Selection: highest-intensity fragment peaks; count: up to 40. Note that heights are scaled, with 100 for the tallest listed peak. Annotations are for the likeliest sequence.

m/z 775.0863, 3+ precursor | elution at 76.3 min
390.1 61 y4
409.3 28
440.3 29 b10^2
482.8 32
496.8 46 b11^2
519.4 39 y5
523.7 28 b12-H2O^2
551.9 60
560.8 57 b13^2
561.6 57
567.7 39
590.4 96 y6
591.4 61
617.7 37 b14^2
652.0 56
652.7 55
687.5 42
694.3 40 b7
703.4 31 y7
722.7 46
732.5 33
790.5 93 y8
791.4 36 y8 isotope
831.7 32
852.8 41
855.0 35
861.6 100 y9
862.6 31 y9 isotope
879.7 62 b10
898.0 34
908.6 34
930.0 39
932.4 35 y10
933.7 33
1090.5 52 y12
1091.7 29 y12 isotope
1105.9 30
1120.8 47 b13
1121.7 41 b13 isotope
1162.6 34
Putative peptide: TGTVHVVGAGLAGLSAAASLAEAGSR
Estimated confidence: 90%
Mods: none
Elemental formula: C98H167N31O34
Monoisotopic mass: 2322.2292 Da
Error: +3.4 ppm
Explained intensity: 55%
Backbone bonds with an ion: 12 of 25
Neutral mass: 2322.237 Da

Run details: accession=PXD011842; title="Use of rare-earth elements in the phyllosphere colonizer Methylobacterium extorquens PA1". Sample source (organism): Methylorubrum extorquens PA1. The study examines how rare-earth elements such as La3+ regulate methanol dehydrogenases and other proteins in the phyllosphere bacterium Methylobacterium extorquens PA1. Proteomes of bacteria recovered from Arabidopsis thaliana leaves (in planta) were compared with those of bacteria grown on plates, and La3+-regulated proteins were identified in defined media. Experimental condition: strain: PA1; material: bacterial cells. Enzymatic digestion was performed using trypsin. Instrument: Orbitrap Fusion (fragmentation by HCD). Fragment masses are of low resolution, good to about 0.5 m/z.